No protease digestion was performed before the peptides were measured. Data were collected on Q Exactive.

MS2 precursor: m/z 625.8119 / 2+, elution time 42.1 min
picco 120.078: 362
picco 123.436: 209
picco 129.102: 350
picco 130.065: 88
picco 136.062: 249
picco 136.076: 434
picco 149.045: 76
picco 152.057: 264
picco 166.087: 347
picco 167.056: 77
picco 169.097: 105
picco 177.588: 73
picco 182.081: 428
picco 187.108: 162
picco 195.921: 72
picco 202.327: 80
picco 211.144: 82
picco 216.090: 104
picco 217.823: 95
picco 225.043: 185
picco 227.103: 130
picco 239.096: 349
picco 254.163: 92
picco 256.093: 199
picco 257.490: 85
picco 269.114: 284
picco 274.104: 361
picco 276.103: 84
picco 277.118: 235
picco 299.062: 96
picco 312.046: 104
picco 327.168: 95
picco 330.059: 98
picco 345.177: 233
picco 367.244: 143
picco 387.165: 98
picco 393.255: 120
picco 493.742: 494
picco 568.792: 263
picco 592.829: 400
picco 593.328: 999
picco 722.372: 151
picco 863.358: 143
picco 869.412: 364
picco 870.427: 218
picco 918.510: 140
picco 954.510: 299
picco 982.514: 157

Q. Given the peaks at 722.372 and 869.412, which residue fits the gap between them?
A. The residue matching the gap of 147.040 is methionine (M) with oxidation, residue mass 147.035.

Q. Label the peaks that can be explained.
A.
| m/z | ion |
|---|---|
| 182.081 | y1 |
| 269.114 | y2 |
| 254.163 | b2 |
| 367.244 | b3 |
| 722.372 | b6 |
| 869.412 | b7 |
| 982.514 | b8 |
| 954.510 | a8 |
| 136.076 | Imm-Y |

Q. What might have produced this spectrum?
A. RPLPEEM(ox)LSY
Confidence: 99%